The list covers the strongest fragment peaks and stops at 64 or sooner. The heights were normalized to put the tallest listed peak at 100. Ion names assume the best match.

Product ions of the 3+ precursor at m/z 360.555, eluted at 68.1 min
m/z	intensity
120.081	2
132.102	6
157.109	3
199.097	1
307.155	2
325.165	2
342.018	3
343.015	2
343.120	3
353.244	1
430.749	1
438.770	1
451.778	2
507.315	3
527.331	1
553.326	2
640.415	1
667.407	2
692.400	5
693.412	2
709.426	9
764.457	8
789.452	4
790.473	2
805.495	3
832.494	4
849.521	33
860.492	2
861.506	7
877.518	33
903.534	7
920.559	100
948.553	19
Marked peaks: y1+ +L (132.102); y5+ (527.331); y6+ +L (640.415); b4+ (553.326); b5+ +R (709.426); b7+ +PA (877.518); b8+ +A (948.553); b5-NH3+ (692.400); b6-NH3+ (789.452); b7-NH3+ (860.492); b7-NH3++ (430.749); a7+ (849.521); a8+ (920.559)
Candidates, best first:
1) RPWLRPAAL: firm
PTMs: none | Formula: C51H82N16O10 | Calculated mass: 1078.6400 Da | Explained intensity: 78% | Backbone bonds with an ion: 5 of 8 | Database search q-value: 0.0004 | Protein match: Progestin and adipoQ receptor family member 4 (PAQR4, Q8N4S7) | Protein positions: 142-150 | Stretches of unproven order: R1-W3, P6-A7

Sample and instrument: The origin of the sample is Homo sapiens. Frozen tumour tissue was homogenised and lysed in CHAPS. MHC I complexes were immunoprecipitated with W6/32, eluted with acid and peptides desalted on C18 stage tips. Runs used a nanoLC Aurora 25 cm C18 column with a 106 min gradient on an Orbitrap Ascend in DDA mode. Experimental condition: material: primary tumor tissue (colon); clinical group: colorectal adenocarcinoma; extract: HLA class I peptides (W6/32 immunoprecipitation). These peptides were analyzed without prior protease digestion. MS instrument: Orbitrap Ascend.